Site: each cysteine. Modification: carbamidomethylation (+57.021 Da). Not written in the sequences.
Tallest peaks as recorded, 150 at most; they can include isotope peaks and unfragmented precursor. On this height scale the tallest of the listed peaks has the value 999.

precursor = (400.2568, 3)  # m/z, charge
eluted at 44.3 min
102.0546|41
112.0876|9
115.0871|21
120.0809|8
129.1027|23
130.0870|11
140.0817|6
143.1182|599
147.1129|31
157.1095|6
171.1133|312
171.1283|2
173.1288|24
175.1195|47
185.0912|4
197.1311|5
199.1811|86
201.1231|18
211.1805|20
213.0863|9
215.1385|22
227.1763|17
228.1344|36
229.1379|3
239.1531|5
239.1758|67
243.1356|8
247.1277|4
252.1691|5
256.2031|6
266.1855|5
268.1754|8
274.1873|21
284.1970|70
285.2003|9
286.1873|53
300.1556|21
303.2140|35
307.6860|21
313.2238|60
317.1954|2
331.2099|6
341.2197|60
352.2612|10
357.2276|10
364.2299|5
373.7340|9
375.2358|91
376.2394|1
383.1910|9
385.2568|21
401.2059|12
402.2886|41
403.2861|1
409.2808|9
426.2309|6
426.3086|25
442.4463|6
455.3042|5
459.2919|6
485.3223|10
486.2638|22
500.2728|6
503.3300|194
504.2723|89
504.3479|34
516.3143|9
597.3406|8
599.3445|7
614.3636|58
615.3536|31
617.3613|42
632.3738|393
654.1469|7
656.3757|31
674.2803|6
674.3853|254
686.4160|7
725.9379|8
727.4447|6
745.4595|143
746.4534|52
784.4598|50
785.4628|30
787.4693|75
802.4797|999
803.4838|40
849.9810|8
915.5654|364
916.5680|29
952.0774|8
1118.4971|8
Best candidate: IGIIGLETVRK [almost certain]
Elemental formula: C54H99N15O15
Calculated mass: 1197.7445 Da
Share of listed intensity explained: 74%
Bond coverage: 8 of 10
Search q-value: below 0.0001
Neutral mass: 1197.749 Da
Fragment annotation:
| m/z | ion |
|---|---|
| 102.0546 | immonium E |
| 112.0876 | immonium R-17 |
| 129.1027 | y1-18 |
| 130.0870 | y1-17 |
| 143.1182 | a2 |
| 147.1129 | y1 |
| 171.1133 | b2 |
| 173.1288 | int. TV-28 |
| 199.1811 | int. II-28 |
| 201.1231 | int. TV |
| 215.1385 | int. LE-28 |
| 227.1763 | int. II |
| 243.1356 | int. LE |
| 252.1691 | y4^2 |
| 256.2031 | a3 |
| 266.1855 | b3-18 |
| 284.1970 | b3 |
| 285.2003 | b3 13C |
| 286.1873 | y2-17 |
| 300.1556 | int. GLE |
| 303.2140 | y2 |
| 307.6860 | y5-18^2 |
| 341.2197 | int. GIIG |
| 357.2276 | int. TVR |
| 364.2299 | y6-18^2 |
| 385.2568 | y3-17 |
| 401.2059 | int. GLET |
| 485.3223 | y4-18 |
| 503.3300 | y4 |
| 614.3636 | y5-18 |
| 615.3536 | y5-17 |
| 632.3738 | y5 |
| 727.4447 | y6-18 |
| 745.4595 | y6 |
| 802.4797 | y7 |
| 803.4838 | y7 13C |
| 915.5654 | y8 |
| 916.5680 | y8 13C |

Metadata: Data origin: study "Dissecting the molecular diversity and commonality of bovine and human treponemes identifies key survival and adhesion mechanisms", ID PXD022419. Conditions of this sample: material: cell pellet. The peptides come from proteins digested with trypsin. MS instrument: Q Exactive.